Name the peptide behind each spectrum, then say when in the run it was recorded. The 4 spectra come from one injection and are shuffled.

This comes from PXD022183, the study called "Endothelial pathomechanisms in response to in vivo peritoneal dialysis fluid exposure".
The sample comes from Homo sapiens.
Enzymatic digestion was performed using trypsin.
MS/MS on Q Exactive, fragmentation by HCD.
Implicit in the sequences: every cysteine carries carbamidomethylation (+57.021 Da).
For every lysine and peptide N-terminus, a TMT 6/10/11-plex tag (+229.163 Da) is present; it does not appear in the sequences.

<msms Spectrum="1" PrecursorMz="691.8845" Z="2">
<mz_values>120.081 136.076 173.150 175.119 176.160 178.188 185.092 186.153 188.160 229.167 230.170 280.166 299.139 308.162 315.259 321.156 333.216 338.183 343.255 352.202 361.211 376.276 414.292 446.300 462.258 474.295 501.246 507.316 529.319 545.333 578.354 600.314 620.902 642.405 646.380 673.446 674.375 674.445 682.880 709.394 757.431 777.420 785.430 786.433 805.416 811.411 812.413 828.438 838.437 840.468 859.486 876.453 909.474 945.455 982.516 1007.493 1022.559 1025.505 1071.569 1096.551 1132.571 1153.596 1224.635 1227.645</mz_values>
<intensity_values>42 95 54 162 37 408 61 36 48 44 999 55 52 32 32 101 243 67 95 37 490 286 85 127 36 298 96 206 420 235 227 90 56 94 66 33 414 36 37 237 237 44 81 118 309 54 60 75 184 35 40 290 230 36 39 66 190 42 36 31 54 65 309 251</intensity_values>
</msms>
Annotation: 376.276 (y1 +K) | 507.316 (y2 +M) | 578.354 (y3 +A) | 709.394 (y4 +M) | 838.437 (y5 +E) | 909.474 (y6 +A) | 1022.559 (y7 +L) | 361.211 (b1 +M) | 474.295 (b2 +L) | 545.333 (b3 +A) | 674.375 (b4 +E) | 805.416 (b5 +M) | 876.453 (b6 +A) | 1007.493 (b7 +M) | 333.216 (a1) | 446.300 (a2) | 646.380 (a4) | 777.420 (a5) | 682.880 (precursor-H2O²⁺) | 230.170 (tag ion)
Match: MLAEMAMK (0.99)
Eluted at 90.7 min

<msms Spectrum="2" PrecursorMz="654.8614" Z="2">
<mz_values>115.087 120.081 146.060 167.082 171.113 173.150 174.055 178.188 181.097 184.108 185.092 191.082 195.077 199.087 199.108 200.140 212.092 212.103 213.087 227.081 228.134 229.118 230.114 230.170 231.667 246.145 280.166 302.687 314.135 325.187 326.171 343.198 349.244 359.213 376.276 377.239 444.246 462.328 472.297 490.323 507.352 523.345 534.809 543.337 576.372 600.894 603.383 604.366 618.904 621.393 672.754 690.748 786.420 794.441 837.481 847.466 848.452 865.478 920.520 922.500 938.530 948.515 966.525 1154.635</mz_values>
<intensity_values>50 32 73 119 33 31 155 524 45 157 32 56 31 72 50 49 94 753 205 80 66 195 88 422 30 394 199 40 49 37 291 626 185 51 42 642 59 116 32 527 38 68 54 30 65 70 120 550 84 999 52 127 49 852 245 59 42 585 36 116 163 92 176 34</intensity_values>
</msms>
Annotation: 246.145 (y2 +NL) | 343.198 (y3 +P) | 444.246 (y4 +T) | 377.239 (b1 +F) | 490.323 (b2 +L) | 604.366 (b3 +N) | 794.441 (b4 +W[Trp->Kynurenin]) | 865.478 (b5 +A) | 966.525 (b6 +T) | 228.134 (y2-H2O) | 229.118 (y2-NH3) | 325.187 (y3-H2O) | 326.171 (y3-NH3) | 847.466 (b5-H2O) | 848.452 (b5-NH3) | 948.515 (b6-H2O) | 349.244 (a1) | 462.328 (a2) | 576.372 (a3) | 837.481 (a5) | 938.530 (a6) | 171.113 (int. TP-CO) | 181.097 (int. TP-H2O) | 184.108 (int. PN-CO) | 199.108 (int. TP) | 212.103 (int. PN) | 120.081 (imm. F) | 230.170 (tag ion)
Match: FLNW[Trp->Kynurenin]ATPNL (0.90)
Eluted at 99.7 min

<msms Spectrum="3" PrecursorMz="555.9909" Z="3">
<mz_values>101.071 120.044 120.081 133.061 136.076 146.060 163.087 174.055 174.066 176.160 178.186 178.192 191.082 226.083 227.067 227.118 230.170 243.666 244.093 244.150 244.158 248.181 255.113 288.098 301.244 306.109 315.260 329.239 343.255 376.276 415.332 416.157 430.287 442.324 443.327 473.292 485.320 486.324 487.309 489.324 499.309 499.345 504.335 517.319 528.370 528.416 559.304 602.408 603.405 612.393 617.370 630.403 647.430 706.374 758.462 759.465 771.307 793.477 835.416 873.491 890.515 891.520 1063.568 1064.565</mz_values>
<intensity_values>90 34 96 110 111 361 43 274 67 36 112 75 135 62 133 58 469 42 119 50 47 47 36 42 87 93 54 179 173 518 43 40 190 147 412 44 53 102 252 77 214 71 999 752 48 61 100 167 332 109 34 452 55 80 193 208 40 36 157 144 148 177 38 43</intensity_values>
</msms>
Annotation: 376.276 (y1 +K) | 504.335 (y2 +Q) | 603.405 (y3 +V) | 793.477 (y4 +W[Trp->Kynurenin]) | 329.239 (b1 +V) | 430.287 (b2 +T) | 517.319 (b3 +S) | 630.403 (b4 +I) | 758.462 (b5 +Q) | 873.491 (b6 +D) | 1063.568 (b7 +W[Trp->Kynurenin]) | 486.324 (y2-H2O) | 487.309 (y2-NH3) | 244.158 (y2-NH3²⁺) | 499.309 (b3-H2O) | 612.393 (b4-H2O) | 301.244 (a1) | 489.324 (a3) | 602.408 (a4) | 244.093 (int. QD) | 306.109 (int. DW[Trp->Kynurenin]) | 101.071 (imm. Q) | 230.170 (tag ion) | 1064.565 (b7 iso1)
Match: VTSIQDW[Trp->Kynurenin]VQK (0.90)
Eluted at 85.1 min

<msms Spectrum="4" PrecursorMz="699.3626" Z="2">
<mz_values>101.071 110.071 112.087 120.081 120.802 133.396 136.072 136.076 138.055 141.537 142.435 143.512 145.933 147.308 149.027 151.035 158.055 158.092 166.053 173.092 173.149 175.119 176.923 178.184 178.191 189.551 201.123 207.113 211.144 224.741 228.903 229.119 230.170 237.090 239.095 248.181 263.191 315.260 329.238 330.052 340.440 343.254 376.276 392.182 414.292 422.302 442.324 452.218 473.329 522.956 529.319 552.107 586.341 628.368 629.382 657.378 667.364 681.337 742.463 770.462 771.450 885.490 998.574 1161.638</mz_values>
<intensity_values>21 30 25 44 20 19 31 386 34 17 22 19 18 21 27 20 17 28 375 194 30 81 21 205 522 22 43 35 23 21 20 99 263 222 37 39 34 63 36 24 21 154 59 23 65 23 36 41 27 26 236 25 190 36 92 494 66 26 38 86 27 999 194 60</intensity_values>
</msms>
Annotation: 166.053 (y1 +M[Oxidation]) | 237.090 (y2 +A) | 343.254 (b1 +L) | 414.292 (b2 +A) | 529.319 (b3 +D) | 586.341 (b4 +G) | 657.378 (b5 +A) | 770.462 (b6 +I) | 885.490 (b7 +D) | 998.574 (b8 +L) | 1161.638 (b9 +Y) | 173.092 (y2-CH4SO) | 315.260 (a1) | 629.382 (a5) | 742.463 (a6) | 667.364 (precursor-CH4SO²⁺) | 201.123 (int. ID-CO) | 229.119 (int. ID) | 392.182 (int. DLY) | 136.076 (imm. Y) | 230.170 (tag ion)
Match: LADGAIDLYAM[Oxidation] (0.99)
Eluted at 91.1 min